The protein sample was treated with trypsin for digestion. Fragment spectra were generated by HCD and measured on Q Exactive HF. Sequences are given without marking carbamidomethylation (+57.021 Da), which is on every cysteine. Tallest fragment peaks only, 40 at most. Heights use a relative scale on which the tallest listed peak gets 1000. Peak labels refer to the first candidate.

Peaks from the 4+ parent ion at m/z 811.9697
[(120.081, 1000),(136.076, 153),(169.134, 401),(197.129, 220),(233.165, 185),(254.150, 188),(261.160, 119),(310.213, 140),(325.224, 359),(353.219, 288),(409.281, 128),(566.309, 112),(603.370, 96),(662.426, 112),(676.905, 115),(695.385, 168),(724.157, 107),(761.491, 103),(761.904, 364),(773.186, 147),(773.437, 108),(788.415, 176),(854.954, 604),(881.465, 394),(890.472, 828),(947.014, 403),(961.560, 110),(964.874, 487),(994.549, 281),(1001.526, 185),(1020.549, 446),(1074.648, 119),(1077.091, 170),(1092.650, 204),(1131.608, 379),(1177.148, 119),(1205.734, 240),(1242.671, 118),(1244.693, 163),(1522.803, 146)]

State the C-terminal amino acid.
Alanine [A].

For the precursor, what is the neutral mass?
The expression (m/z − 1.00728) × 4 evaluates to 3243.850 Da.

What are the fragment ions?
695.39 [y6] | 881.47 [y7] | 994.55 [y8] | 1131.61 [y9] | 566.31 [y9^2+] | 1244.69 [y10] | 1522.80 [y12] | 761.90 [y12^2+] | 854.95 [y14^2+] | 890.47 [y15^2+] | 947.01 [y16^2+] | 1020.55 [y17^2+] | 1077.09 [y18^2+] | 1177.15 [y20^2+] | 1242.67 [y21^2+] | 964.87 [y25^3+] | 254.15 [b3] | 353.22 [b4] | 662.43 [b7] | 761.49 [b8] | 1092.65 [b11] | 1205.73 [b12] | 961.56 [b10-18] | 1074.65 [b11-18] | 325.22 [a4] | 169.13 [PV-28 internal] | 197.13 [PV internal] | 233.17 [LF-28 internal] | 261.16 [LF internal] | 310.21 [PVL internal] | 409.28 [VPVL internal] | 120.08 [immonium F] | 136.08 [immonium Y]

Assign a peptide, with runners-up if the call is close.
VGPVPVLVMSLLFIASVFMLHIWGKYTRA
How sure: 98%

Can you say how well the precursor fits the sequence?
Calculated m/z 811.9590 implies an error of +13.2 ppm.

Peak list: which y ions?
y6, y7, y8, y9, y10, y12, y14, y15, y16, y17, y18, y20, y21 and y25.

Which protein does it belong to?
Protein transport protein Sec61 subunit beta (733070, Q2F5L5), residues 69 to 97.